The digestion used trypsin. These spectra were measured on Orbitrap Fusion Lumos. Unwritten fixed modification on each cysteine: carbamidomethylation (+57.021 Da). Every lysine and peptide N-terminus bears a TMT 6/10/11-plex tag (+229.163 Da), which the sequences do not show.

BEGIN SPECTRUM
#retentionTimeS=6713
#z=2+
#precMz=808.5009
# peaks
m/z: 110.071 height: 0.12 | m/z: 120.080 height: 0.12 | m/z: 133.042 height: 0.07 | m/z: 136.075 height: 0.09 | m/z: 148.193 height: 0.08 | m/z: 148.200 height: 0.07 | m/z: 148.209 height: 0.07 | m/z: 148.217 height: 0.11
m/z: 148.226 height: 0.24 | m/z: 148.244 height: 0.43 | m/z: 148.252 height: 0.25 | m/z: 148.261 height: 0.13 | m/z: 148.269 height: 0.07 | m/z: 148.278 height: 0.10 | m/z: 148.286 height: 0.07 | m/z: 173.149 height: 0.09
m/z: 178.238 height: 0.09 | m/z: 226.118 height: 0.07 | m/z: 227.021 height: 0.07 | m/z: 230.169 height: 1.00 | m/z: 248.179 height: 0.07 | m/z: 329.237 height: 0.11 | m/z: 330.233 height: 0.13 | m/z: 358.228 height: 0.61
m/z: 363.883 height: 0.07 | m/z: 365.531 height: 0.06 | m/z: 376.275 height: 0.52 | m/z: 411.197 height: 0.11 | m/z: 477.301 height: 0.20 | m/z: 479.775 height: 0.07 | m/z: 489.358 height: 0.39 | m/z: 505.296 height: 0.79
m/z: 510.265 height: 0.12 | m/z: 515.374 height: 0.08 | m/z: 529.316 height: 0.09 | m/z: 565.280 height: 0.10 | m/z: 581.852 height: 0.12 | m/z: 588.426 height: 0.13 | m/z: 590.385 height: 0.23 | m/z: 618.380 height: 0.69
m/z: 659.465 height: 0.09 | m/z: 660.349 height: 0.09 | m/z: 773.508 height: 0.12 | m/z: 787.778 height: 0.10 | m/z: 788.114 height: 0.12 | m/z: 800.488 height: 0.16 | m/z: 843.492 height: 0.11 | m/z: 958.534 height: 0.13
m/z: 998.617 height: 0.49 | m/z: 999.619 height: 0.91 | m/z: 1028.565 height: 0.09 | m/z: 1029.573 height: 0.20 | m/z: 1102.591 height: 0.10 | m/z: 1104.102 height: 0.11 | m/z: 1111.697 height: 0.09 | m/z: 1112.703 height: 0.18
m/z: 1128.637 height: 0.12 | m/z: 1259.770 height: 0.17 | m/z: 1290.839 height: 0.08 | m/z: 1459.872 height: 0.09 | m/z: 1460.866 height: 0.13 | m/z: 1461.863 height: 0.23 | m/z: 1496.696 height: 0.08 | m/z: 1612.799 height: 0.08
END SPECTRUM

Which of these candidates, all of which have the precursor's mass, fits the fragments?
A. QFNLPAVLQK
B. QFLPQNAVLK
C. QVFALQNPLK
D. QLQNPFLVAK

Final answer: B, QFLPQNAVLK.

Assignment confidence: high, 99%
Fragment matches:
cleaved tag	230.169
b2	505.296
b3	618.380
b1	358.228
y1	376.275
y7	998.617
y2	489.358
a3	590.385
a2	477.301
y3	588.426
a1	330.233
y5	773.508
imm F	120.080
int PQNAV	510.265
b5	843.492
int PQNA	411.197
b7	1028.565
y4	659.465
y8	1111.697